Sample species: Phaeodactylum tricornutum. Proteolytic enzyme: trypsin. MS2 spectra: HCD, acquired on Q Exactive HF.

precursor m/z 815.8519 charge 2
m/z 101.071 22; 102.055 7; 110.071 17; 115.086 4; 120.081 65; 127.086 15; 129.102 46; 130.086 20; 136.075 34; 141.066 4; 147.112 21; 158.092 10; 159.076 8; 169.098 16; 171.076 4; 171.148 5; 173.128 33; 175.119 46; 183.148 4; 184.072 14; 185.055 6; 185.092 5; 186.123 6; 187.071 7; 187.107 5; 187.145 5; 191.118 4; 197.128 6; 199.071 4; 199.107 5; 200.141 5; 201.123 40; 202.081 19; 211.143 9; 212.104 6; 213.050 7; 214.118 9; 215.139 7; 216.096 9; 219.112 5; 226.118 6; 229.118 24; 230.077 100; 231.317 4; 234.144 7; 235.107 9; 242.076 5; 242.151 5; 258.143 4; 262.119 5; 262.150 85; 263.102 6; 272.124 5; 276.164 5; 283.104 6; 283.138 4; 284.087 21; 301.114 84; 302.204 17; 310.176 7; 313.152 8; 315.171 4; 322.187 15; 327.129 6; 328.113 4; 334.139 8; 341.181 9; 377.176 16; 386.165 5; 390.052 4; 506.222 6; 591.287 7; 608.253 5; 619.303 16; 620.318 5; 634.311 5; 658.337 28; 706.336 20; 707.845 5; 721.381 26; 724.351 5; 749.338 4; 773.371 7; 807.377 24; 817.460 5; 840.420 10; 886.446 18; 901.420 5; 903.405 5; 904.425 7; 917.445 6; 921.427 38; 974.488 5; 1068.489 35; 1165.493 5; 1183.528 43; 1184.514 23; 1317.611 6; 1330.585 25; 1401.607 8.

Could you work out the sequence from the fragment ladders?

Precursor record: m/z 815.8519 | charge 2+ | neutral mass 1629.689 Da.

From the C-terminus, the y series, with water plus one proton (19.018) as its origin:
y1 175.119: +156.101 = R
y2 262.150: +87.031 = S
y3 377.176: +115.026 = D
y4 506.222: +129.046 = E
y5 619.303: +113.081 = L/I
y6 706.336: +87.033 = S
y7 807.377: +101.041 = T
y8 921.427: +114.050 = N
y9 1068.489: +147.062 = F
y10 1183.528: +115.039 = D
y11 1330.585: +147.057 = F
y12 1401.607: +71.022 = A
The last y ion falls 229.09 short of MH+, which corresponds to tentatively D + N, or Q + T, order unknown

b ladder (N-terminus first), start = proton (1.007):
b2 230.077: +229.070 = tentatively D + N, order unknown
b3 301.114: +71.037 = A

Combined: [229.070]AFDFNTSLEDSR. These steps give only the mass of each gap. I and L are not distinguished.

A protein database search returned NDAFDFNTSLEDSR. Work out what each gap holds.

ND accounts for the 229.070 gap (calc. 229.070).
Its calculated mass is 1629.691 Da, and the precursor gives 1629.689.

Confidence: 0.99
Ion assignments:
175.119: y1
262.150: y2
377.176: y3
506.222: y4
619.303: y5
706.336: y6
807.377: y7
921.427: y8
1068.489: y9
1183.528: y10
1330.585: y11
1401.607: y12
230.077: b2
301.114: b3
158.092: y1-NH3
903.405: y8-H2O
213.050: b2-NH3
283.104: b3-H2O
284.087: b3-NH3
202.081: a2
159.076: internal-DA-CO
173.128: internal-SL-CO
187.071: internal-DA
191.118: internal-AF-CO
201.123: internal-SL
216.096: internal-NT
219.112: internal-AF
235.107: internal-FD-CO
262.119: internal-FN
263.102: internal-FD
334.139: internal-DAF
102.055: imm. E
120.081: imm. F